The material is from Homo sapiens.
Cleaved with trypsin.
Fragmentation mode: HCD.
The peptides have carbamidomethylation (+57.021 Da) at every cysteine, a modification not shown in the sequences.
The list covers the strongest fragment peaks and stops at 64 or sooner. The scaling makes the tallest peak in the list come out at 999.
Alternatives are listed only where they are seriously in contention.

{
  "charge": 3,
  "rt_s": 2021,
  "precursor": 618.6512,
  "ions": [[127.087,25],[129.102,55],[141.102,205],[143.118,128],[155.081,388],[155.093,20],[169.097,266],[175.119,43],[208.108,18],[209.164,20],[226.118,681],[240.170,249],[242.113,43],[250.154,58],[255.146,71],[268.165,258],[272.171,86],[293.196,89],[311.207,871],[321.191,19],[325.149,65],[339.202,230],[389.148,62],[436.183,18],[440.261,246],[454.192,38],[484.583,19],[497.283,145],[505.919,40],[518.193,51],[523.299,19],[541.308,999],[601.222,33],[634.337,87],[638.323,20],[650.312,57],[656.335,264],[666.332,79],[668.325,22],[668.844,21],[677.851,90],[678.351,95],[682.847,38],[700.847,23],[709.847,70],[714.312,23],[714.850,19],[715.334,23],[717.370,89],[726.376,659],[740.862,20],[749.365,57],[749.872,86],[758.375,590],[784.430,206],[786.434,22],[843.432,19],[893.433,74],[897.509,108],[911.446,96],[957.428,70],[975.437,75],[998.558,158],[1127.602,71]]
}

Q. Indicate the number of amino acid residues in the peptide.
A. 18 residues long.

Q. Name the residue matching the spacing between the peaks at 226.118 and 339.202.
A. The two peaks differ by 113.084; this matches leucine or isoleucine (L/I), residue mass 113.084.

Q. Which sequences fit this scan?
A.
1) APGIPSGM[+15.9949]ETLKDTPAPR 99%

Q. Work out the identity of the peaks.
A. 175.12 (y1), 272.17 (y2), 440.26 (y4), 541.31 (y5), 656.34 (y6), 784.43 (y7), 897.51 (y8), 998.56 (y9), 1127.60 (y10), 666.33 (y12²⁺), 709.85 (y13²⁺), 758.38 (y14²⁺), 843.43 (y16²⁺), 169.10 (b2), 226.12 (b3), 339.20 (b4), 957.43 (b10), 255.15 (y2-NH3), 523.30 (y5-H2O), 638.32 (y6-H2O), 634.34 (y12-CH4SO²⁺), 677.85 (y13-CH4SO²⁺), 700.85 (y13-H2O²⁺), 726.38 (y14-CH4SO²⁺), 749.37 (y14-H2O²⁺), 208.11 (b3-H2O), 321.19 (b4-H2O), 893.43 (b10-CH4SO), 141.10 (a2), 311.21 (a4), 127.09 (int PG-CO), 155.08 (int PG), 242.11 (int PSG), 268.17 (int PGI), 389.15 (int PSGM[+15.9949]), 518.19 (int PSGM[+15.9949]E), 678.35 (y13-CH4SO²⁺+i), 749.87 (y14-H2O²⁺+i)

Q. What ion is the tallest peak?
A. Identity of m/z 541.308: y5 - the last 5 residues (TPAPR), charge 1+.